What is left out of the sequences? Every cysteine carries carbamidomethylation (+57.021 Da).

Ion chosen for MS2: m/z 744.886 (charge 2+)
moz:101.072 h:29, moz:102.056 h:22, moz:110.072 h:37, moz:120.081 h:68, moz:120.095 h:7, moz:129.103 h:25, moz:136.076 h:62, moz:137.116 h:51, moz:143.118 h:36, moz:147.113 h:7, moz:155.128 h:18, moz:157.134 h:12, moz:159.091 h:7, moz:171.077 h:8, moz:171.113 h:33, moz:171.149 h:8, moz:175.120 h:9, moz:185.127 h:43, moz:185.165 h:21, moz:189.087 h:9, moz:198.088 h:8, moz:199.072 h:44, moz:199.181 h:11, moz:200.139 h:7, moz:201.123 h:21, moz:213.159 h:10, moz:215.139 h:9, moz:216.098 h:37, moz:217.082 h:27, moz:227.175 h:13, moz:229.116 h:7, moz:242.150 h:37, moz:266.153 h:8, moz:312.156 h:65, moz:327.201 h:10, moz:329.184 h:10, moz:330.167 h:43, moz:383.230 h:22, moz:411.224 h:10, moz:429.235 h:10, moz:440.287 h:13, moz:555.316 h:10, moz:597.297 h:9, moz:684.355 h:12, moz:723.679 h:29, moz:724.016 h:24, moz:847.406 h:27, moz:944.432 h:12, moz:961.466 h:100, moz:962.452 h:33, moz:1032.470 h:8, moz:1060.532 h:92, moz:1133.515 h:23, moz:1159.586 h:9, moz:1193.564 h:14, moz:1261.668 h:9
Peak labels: 185.127 = y1+ +R(+10), 327.201 = y3+ +AA, 440.287 = y4+ +L, 555.316 = y5+ +D, 684.355 = y6+ +E, 961.466 = y8+ +NY, 1060.532 = y9+ +V, 217.082 = b2+ +ES, 330.167 = b3+ +L, 429.235 = b4+ +V, 944.432 = y8-NH3+, 199.072 = b2-H2O+, 312.156 = b3-H2O+, 411.224 = b4-H2O+, 102.056 = a1+, 189.087 = a2+, 185.165 = int LV-CO, 201.123 = int SL, 213.159 = int LV, 136.076 = Imm-Y
Possible sequences:
#1 ESLVVNYEDLAAR(+10) - 0.99
Molecular formula: C58[13C]6H103N13[15N]4O23
Matched intensity: 47%
Neutral mass: 1487.757 Da

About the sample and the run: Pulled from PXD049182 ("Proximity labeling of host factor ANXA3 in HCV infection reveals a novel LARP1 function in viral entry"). Experimental condition: organism: Homo sapiens; hepatitis C virus; strain: Huh7.5; material: cell lysate streptavidin pull-down; extract: biotinylated proteins, streptavidin enrichment, in-gel trypsin digest. The peptides result from digestion with trypsin. MS/MS on Q Exactive, fragmentation by HCD.